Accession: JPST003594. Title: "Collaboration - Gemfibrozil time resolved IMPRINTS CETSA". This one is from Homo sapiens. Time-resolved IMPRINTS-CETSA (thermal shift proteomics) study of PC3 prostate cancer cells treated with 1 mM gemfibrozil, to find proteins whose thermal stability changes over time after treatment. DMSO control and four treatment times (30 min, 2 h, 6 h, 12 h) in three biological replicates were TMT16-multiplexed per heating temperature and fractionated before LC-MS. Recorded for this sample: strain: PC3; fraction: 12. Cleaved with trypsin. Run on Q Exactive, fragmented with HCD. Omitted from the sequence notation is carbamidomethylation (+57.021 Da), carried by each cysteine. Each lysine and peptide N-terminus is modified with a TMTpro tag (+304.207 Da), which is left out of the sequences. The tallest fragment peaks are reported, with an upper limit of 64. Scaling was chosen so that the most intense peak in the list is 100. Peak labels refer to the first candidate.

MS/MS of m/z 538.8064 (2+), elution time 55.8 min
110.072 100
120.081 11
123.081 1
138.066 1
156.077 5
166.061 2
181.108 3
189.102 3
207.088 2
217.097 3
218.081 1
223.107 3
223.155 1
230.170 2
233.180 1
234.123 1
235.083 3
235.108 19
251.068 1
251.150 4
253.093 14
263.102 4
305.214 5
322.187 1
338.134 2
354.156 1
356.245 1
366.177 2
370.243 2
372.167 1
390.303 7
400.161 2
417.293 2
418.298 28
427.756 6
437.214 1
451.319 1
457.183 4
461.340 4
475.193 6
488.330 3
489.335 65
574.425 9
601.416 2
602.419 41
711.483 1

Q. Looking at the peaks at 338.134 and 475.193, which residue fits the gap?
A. The gap amounts to 137.059; the matching residue is histidine (H) at residue mass 137.059.

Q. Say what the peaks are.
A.
223.107  y2+
338.134  y3+
475.193  y4+
418.298  b1+
489.335  b2+
602.419  b3+
370.243  b4++
427.756  b5++
457.183  y4-H2O+
390.303  a1+
461.340  a2+
574.425  a3+
223.155  int. LH-CO
235.108  int. N(deam)F-CO
251.150  int. LH
253.093  int. HN(deam)
263.102  int. N(deam)F
322.187  int. ALH
366.177  int. LHN(deam)
400.161  int. HN(deam)F
437.214  int. ALHN(deam)
110.072  Imm-H
120.081  Imm-F
305.214  intact tag

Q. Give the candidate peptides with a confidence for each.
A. LALHN(deam)FG, 0.95